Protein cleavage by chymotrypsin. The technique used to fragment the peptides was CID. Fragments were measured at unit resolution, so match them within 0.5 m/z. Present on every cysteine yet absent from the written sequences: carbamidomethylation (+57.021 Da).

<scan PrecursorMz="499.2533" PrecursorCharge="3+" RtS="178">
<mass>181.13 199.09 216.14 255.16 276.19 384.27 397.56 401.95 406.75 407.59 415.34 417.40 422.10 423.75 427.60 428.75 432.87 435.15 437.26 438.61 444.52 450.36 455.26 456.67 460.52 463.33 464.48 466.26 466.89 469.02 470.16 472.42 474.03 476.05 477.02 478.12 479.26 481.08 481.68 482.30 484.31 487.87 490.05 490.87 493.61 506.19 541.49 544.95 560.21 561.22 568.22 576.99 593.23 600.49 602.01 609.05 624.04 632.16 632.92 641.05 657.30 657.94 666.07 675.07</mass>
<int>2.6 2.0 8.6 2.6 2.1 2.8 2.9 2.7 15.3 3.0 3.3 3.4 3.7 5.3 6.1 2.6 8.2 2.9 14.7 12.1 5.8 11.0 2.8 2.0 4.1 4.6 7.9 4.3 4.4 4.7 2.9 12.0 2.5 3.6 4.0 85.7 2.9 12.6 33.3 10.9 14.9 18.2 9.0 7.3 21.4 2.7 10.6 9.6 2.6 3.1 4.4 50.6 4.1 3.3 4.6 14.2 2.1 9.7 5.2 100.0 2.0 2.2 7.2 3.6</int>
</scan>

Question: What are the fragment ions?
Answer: 541.49 is y9²⁺, 576.99 is y10²⁺ +A, 641.05 is y11²⁺ +K, 216.14 is b2 +SQ, 415.34 is b4 +KA, 481.08 is b9²⁺, 544.95 is b10²⁺ +K, 493.61 is precursor-H2O³⁺

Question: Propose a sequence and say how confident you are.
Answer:
- SQKAARNGM[Oxidation]KNQF (0.99)